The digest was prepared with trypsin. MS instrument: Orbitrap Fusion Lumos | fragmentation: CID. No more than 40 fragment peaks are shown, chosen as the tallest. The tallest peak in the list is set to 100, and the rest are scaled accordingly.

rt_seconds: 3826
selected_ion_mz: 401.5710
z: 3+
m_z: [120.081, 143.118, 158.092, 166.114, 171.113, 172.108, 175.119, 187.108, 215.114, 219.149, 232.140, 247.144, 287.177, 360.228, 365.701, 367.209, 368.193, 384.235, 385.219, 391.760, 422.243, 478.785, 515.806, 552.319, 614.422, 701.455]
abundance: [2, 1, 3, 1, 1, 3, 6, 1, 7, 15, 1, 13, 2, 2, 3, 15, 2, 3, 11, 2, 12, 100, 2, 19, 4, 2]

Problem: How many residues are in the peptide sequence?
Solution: It has 10 residues.

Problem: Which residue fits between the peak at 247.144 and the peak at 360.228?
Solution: Delta = 113.084; match: leucine or isoleucine (L/I) (residue mass 113.084).

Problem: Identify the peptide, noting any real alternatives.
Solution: VFLLDRGNIR - 99%

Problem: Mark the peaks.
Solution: {"120.081": "imm. F", "158.092": "y1-NH3", "175.119": "y1", "219.149": "a2", "247.144": "b2", "360.228": "b3", "365.701": "y6^2", "384.235": "y3-H2O", "385.219": "y3-NH3", "422.243": "y7^2", "478.785": "y8^2", "552.319": "y9^2"}

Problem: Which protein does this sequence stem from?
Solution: Bcl-2-associated transcription factor 1 (Bclaf1, Q8K019), residues 345 to 354.

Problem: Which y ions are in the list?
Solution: y1, y6, y7, y8 and y9.

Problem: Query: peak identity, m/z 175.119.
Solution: The m/z 175.119 peak is y1, meaning the last residue (R), charge 1+.

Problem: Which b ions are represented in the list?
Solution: b2 and b3.